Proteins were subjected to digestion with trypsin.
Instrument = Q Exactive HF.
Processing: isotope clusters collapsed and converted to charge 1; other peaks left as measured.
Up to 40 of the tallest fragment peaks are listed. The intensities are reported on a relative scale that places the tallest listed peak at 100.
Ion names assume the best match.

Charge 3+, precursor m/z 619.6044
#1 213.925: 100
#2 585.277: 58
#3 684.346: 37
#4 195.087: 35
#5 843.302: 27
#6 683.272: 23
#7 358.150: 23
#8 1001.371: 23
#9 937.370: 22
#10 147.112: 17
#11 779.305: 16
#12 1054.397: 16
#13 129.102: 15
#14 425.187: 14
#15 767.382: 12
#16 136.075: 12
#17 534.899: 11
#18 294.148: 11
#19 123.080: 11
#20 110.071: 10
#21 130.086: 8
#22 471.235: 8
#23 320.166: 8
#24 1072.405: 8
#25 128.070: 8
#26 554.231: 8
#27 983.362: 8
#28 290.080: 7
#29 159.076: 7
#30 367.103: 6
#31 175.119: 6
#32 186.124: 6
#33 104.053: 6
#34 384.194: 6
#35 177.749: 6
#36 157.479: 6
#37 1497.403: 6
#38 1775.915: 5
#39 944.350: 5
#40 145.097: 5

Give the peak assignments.
mz,ion
147.112,y1
294.148,y2
425.187,y3
554.231,y4
683.272,y5
843.302,y6
944.350,y7
1001.371,y8
1072.405,y9
195.087,b2
358.150,b3
471.235,b4
585.277,b5
684.346,b6
129.102,y1-H2O
130.086,y1-NH3
779.305,y6-CH4SO
937.370,y8-CH4SO
983.362,y8-H2O
1054.397,y9-H2O
767.382,b7-H2O
384.194,b7-H2O 2+
159.076,internal GT
290.080,internal C(+57.02)E
104.053,M immonium
110.071,H immonium
136.075,Y immonium

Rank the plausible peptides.
GHYLNVTAGTC(+57.02)EEMM(+15.99)K
Probability correct: 95%
Alternatives: -

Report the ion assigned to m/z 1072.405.
For m/z 1072.405, the assignment is y9: the last 9 residues (AGTCEEMMK), charge 1+.

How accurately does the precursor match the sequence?
Compared with the calculated m/z (619.6040), the error amounts to +0.6 ppm.

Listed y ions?
y1, y2, y3, y4, y5, y6, y7, y8 and y9.

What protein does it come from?
Ribulose bisphosphate carboxylase large chain (cbbL, P54205), residues 232 to 247.